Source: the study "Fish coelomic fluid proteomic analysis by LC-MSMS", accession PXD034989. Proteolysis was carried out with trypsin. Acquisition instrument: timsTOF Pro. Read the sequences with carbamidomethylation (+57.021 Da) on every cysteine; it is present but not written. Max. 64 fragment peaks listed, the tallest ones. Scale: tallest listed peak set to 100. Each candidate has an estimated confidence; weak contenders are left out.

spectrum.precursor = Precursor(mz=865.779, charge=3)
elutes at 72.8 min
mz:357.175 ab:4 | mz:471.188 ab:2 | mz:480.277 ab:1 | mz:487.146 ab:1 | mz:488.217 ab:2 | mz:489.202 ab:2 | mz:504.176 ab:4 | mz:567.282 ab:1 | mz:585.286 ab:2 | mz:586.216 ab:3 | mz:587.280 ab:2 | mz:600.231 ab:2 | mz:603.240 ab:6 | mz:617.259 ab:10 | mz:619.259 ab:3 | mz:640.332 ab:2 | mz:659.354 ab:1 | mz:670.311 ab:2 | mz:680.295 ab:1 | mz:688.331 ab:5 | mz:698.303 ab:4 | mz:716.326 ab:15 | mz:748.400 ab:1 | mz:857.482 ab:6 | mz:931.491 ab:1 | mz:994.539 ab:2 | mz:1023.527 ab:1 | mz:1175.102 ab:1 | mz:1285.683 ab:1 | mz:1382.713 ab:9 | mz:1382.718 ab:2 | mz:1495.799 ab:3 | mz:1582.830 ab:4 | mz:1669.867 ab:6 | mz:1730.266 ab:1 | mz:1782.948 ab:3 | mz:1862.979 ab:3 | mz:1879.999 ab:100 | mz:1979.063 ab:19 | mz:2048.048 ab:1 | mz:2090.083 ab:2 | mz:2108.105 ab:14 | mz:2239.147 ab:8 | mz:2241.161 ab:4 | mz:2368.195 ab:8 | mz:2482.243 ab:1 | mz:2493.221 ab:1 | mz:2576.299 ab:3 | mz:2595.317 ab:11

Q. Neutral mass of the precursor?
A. 2594.315 Da [(m/z − 1.00728) × 3].

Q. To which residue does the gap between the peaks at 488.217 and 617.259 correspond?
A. The residue matching the gap of 129.042 is glutamate (E), residue mass 129.043.

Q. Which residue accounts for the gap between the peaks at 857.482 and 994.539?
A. The separation is 137.057, consistent with histidine (H) at residue mass 137.059.

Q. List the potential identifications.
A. INEMEVPISSLPYQHPSGSIQIR
Assignment confidence: 99%

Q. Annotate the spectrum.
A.
- b3, 357.18
- b4-NH3, 471.19
- b4, 488.22
- internal-EMEV, 489.20
- internal-NEME, 504.18
- b5-NH3, 600.23
- b5, 617.26
- a6, 688.33
- b6, 716.33
- y13(2+), 748.40
- y8, 857.48
- y17-H2O(2+), 931.49
- y9, 994.54
- y12, 1382.72
- y13, 1495.80
- y14, 1582.83
- y15, 1669.87
- y16, 1782.95
- y17-NH3, 1862.98
- y17, 1880.00
- y18, 1979.06
- y19-H2O, 2090.08
- y19, 2108.11
- y20, 2239.15
- y21, 2368.20
- y22, 2482.24
- precursor, 2595.32

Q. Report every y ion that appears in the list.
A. y8, y9, y12, y13, y14, y15, y16, y17, y18, y19, y20, y21 and y22.

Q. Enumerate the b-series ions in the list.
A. b3, b4, b5 and b6.

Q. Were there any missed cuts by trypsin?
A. Zero missed sites.